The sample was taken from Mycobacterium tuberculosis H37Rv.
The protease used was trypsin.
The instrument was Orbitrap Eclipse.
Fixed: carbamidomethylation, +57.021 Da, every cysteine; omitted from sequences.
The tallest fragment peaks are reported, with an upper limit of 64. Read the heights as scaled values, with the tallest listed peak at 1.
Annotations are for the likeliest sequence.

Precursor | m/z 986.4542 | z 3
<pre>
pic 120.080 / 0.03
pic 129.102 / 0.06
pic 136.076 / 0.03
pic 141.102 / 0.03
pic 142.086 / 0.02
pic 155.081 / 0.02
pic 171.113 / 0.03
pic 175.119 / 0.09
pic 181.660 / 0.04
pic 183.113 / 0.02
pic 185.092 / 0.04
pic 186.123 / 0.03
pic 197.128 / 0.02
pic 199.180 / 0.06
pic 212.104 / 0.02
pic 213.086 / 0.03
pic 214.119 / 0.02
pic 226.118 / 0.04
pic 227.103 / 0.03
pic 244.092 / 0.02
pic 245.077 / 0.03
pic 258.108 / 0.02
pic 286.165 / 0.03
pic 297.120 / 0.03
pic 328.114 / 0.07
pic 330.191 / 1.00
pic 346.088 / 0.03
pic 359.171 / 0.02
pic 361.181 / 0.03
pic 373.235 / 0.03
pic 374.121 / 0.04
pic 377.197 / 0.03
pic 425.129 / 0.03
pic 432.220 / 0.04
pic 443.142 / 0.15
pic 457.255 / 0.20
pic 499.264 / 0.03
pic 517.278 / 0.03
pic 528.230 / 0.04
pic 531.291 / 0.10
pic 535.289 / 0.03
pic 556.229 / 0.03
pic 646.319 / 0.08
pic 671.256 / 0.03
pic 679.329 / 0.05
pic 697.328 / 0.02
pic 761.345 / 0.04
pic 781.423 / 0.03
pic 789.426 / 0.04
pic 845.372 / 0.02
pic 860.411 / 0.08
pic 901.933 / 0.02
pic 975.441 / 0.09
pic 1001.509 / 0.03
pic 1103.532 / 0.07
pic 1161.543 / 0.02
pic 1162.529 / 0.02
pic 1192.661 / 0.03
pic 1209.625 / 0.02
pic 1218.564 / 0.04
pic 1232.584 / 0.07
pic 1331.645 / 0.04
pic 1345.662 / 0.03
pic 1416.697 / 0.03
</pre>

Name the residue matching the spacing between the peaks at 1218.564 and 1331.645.
Subtraction gives 113.081, which matches the residue mass of leucine or isoleucine (L/I) (113.084).

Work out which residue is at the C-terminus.
That is arginine (R).

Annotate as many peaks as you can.
175.119 -> y1 +R | 361.181 -> y3 +GE | 432.220 -> y4 +A | 531.291 -> y5 +V | 646.319 -> y6 +D | 761.345 -> y7 +D | 860.411 -> y8 +V | 975.441 -> y9 +D | 1103.532 -> y10 +K | 1218.564 -> y11 +D | 1331.645 -> y12 +L | 845.372 -> y15(2+) +NED | 901.933 -> y16(2+) +L | 199.180 -> a2 | 258.108 -> internal-AGE | 328.114 -> internal-PDD | 346.088 -> internal-DDD | 374.121 -> internal-DEE | 443.142 -> internal-PDDD | 556.229 -> internal-PDDDI | 671.256 -> internal-PDDDID

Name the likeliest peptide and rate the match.
ILPDDDIDEELNEDLDKDVDDVAGER
How sure: confident

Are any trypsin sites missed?
The number of missed sites is 1: after K17.

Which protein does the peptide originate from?
Sec translocon accessory complex subunit YajC (yajC, P9WL75), residues 84 to 109.